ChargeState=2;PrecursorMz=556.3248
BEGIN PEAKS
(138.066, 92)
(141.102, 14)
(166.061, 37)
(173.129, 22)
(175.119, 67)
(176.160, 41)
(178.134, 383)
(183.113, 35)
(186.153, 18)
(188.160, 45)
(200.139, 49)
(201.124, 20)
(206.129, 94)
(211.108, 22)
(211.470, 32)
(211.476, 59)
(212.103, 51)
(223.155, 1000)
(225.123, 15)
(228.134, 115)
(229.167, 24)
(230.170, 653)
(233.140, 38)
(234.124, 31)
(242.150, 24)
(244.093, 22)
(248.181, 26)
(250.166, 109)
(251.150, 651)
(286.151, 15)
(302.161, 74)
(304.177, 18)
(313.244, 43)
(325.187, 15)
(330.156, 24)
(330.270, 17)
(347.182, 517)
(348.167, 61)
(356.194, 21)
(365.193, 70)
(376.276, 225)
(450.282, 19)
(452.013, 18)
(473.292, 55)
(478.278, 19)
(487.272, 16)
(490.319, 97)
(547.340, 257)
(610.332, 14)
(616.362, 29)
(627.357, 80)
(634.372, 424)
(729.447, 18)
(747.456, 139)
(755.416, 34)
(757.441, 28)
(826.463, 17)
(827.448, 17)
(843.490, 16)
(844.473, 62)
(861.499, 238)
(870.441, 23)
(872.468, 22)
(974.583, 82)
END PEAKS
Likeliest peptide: HLNLSGNK(+229.16)
Reliability: 99%
Chemical formula: C45[13C]4H83N14[15N]O14; Calculated mass: 1110.6348 Da; Precursor mass error: +0.2 ppm
Peak assignments: {"173.129": "int(LS-CO)", "183.113": "int(LS-H2O)", "200.139": "int(LN-CO)", "201.124": "int(LS)", "223.155": "a(2)", "228.134": "int(LN)", "230.170": "cleaved tag", "233.140": "b(2)-H2O", "251.150": "b(2)", "347.182": "b(3)-H2O", "348.167": "b(3)-NH3", "365.193": "b(3)", "376.276": "y(1)", "450.282": "a(4)", "473.292": "y(2)-NH3", "478.278": "b(4)", "490.319": "y(2)", "547.340": "y(3)", "616.362": "y(4)-H2O", "634.372": "y(4)", "729.447": "y(5)-H2O", "747.456": "y(5)", "843.490": "y(6)-H2O", "844.473": "y(6)-NH3", "861.499": "y(6)", "974.583": "y(7)"}

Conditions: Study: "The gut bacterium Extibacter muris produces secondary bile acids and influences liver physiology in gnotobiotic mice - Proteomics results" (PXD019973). Derived from Mus musculus. The sample: material: liver. The protein sample was treated with trypsin for digestion. Instrument for these spectra: Q Exactive HF.